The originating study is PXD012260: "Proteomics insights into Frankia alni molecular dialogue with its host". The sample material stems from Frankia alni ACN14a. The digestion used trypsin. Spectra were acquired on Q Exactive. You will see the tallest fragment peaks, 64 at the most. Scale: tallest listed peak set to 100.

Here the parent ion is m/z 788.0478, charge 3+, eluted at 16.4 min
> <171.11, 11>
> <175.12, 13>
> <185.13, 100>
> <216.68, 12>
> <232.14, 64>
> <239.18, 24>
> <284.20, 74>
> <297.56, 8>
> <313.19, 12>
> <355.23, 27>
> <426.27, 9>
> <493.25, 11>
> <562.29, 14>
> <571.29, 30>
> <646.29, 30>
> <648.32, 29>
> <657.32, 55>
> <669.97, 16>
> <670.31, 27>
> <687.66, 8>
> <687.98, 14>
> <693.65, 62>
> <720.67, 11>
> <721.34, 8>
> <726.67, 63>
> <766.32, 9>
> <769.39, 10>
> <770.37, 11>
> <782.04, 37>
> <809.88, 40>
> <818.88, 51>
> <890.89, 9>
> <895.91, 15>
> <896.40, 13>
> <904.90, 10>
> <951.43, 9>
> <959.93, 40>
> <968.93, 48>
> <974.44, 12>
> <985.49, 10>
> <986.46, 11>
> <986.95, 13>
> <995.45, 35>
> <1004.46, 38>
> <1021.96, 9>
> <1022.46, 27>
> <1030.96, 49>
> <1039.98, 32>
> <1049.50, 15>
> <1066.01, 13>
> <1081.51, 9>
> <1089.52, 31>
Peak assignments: 185.13 [b2] | 284.20 [b3] | 232.14 [y2] | 726.67 [y23+++] | 693.65 [y22+++] | 657.32 [y13++] | 818.88 [y16++] | 1030.96 [y22-H2O++] | 968.93 [y20++] | 959.93 [y20-H2O++] | 809.88 [y16-H2O++] | 1004.46 [y21++] | 782.04 [p-H2O+++] | 995.45 [y21-H2O++] | 1039.98 [y22++] | 1089.52 [y23++] | 571.29 [y11++] | 648.32 [y13-H2O++] | 355.23 [b4] | 1049.50 [b12] | 895.91 [y18-H2O++] | 562.29 [y11-H2O++] | 175.12 [y1] | 1066.01 [b23++] | 896.40 [y18-NH3++] | 493.25 [y10++] | 171.11 [VA internal] | 985.49 [y10] | 904.90 [y18++] | 426.27 [b5]
Possible identities:
1. ALVAAGAGDHADGDRPGAEAGRDGR	probable, 90%
Mods: none
Matched intensity: 78%
Bond coverage: 11 of 24
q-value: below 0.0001
Protein: Porphobilinogen deaminase (hemC, Q0RS16)
Taxon: Frankia alni
Order not fixed by the main ion series: A1-L2, G6-A7, G8-D9, H10-D12, G13-D14, P16-D23